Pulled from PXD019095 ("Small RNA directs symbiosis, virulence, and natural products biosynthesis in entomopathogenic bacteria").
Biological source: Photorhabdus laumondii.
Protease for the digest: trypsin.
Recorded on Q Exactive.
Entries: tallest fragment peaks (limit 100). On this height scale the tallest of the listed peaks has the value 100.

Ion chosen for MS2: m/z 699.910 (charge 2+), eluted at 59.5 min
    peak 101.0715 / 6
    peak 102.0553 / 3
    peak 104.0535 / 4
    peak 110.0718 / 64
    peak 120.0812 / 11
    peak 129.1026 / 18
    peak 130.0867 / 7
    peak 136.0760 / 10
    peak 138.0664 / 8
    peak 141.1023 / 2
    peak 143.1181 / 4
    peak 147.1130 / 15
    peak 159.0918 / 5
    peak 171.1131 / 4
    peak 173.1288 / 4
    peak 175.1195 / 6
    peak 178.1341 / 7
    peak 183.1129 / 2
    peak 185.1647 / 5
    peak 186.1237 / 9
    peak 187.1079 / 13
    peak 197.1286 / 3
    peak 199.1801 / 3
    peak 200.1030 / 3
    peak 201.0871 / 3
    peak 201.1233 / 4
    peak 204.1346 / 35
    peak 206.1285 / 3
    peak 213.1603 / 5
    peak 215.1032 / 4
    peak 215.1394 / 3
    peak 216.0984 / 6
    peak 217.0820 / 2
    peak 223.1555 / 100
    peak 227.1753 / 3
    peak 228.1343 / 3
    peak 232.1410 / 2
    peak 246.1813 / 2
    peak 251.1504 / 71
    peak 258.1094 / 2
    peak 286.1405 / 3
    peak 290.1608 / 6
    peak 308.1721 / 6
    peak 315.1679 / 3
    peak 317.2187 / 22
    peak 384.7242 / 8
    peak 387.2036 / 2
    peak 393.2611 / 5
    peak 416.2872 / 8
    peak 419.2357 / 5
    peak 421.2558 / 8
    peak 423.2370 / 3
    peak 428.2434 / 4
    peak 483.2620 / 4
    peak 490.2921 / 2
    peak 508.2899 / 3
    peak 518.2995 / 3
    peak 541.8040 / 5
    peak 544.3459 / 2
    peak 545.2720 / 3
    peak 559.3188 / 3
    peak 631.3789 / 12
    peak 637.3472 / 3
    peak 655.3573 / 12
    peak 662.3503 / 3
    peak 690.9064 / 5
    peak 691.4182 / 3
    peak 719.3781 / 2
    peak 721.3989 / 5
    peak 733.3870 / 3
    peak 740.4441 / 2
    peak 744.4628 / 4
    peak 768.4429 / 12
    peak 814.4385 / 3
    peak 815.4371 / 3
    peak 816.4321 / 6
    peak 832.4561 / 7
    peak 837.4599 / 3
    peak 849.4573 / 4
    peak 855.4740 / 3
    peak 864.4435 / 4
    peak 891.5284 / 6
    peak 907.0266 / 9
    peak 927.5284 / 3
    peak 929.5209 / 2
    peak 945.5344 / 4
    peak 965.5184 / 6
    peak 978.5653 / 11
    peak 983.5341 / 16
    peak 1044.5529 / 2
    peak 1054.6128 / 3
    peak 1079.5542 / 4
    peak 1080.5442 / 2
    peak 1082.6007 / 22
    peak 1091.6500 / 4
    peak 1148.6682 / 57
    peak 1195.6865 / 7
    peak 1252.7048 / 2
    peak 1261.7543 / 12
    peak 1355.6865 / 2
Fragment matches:
101.0715 → immonium Q
110.0718 → immonium H
120.0812 → immonium F
129.1026 → y1-H2O
130.0867 → y1-NH3
143.1181 → IG-CO internal
147.1130 → y1
171.1131 → IG internal
173.1288 → LS-CO internal
183.1129 → LS-H2O internal
185.1647 → VI-CO internal
186.1237 → y2-H2O
187.1079 → y2-NH3
201.1233 → LS internal
204.1346 → y2
213.1603 → VI internal
216.0984 → SQ internal
223.1555 → a2
228.1343 → QV internal
251.1504 → b2
290.1608 → b3-H2O
308.1721 → b3
315.1679 → SQV internal
317.2187 → y3
384.7242 → b7^2
393.2611 → a4
416.2872 → y4
419.2357 → b8-H2O^2
421.2558 → b4
428.2434 → b8^2
483.2620 → b9-H2O^2
508.2899 → b5
541.8040 → b10^2
544.3459 → y5
631.3789 → y6
637.3472 → b6-H2O
655.3573 → b6
690.9064 → precursor-H2O^2
691.4182 → precursor-H2O^2 isotope
740.4441 → a7
744.4628 → y7
768.4429 → b7
837.4599 → b8-H2O
855.4740 → b8
891.5284 → y8
965.5184 → b9-H2O
978.5653 → y9
983.5341 → b9
1054.6128 → a10
1082.6007 → b10
1091.6500 → y10
1148.6682 → y11
1195.6865 → b11
1252.7048 → b12
1261.7543 → y12
Proposed sequence: HIGLSFISQVIGK
Estimated confidence: secure, 99%
Modified residues: none
Chemical formula: C65H107N17O17
Monoisotopic mass: 1397.8031 Da
Share of listed intensity explained: 80%
Bond coverage: 12 of 12
Observed mass: 1397.805 Da